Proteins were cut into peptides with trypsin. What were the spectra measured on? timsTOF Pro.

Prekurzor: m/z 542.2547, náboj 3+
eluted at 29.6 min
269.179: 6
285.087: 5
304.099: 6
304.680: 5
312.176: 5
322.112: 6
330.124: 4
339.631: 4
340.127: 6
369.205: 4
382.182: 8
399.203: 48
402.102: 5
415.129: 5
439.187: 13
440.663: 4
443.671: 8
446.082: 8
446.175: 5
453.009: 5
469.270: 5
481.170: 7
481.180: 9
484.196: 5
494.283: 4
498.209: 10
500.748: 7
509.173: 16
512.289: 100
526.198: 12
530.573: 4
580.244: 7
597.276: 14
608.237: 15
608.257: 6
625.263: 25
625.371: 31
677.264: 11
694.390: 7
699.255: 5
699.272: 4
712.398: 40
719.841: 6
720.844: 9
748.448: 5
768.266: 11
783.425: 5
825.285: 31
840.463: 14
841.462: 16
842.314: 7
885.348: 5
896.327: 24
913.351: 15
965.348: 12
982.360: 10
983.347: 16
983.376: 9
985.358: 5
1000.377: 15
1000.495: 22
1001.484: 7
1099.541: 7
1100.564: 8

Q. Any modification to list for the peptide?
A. Yes, the peptide carries carbamidomethylation on C6.

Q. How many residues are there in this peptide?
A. The peptide is 14 residues long.

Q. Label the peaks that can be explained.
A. 312.176 y2 +HR, 399.203 y3 +S, 512.289 y4 +L, 625.371 y5 +L, 712.398 y6 +S, 783.425 y7 +A, 840.463 y8 +G, 1000.495 y9 +C[Carbamidomethyl], 500.748 y9++, 1099.541 y10 +V, 719.841 y13++ +DSH, 526.198 b4, 625.263 b5 +V, 842.314 b7 +C[Carbamidomethyl]G, 913.351 b8 +A, 1000.377 b9 +S, 382.182 y3-NH3, 494.283 y4-H2O, 304.680 y5-NH3++, 694.390 y6-H2O, 982.360 b9-H2O, 439.187 DSHV internal

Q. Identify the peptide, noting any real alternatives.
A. WDSHVC[Carbamidomethyl]GASLLSHR
Chance of being right: 0.99